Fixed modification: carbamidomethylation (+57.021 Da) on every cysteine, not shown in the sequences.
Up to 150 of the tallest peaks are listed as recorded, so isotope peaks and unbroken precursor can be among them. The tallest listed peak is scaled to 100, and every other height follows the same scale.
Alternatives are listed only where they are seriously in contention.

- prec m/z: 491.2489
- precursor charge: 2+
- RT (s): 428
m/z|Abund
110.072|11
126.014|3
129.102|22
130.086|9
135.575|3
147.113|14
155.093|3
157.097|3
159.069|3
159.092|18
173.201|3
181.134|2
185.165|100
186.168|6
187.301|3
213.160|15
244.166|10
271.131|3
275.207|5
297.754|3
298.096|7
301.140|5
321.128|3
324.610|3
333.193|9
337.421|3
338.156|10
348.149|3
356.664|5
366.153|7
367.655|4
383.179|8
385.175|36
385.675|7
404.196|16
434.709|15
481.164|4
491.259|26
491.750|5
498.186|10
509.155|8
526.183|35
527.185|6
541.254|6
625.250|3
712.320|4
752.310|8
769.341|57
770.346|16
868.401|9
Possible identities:
#1 LVGGNHCPK (0.99)
Modifications: only the fixed ones
Elemental formula: C41H68N14O12S
Precursor mass error: -3.0 ppm
Bonds covered: 7 of 8
Peak assignments: immonium H = 110.072, y1-H2O = 129.102, y1-NH3 = 130.086, y1 = 147.113, int. VG = 157.097, a2 = 185.165, a2 13C = 186.168, b2 = 213.160, y2 = 244.166, y4++ = 271.131, int. HC = 298.096, y6-NH3++ = 348.149, y6++ = 356.664, int. GGNH = 366.153, y7++ = 385.175, y7++ 13C = 385.675, y3 = 404.196, y8++ = 434.709, y4 = 541.254, y6 = 712.320, y7-NH3 = 752.310, y7 = 769.341, y7 13C = 770.346

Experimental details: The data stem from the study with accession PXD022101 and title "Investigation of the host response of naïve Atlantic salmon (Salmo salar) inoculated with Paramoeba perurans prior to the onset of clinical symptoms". Taxon: Salmo salar. The sample: material: blood serum. Enzymatic digestion was performed using trypsin. Acquired on Q Exactive with HCD.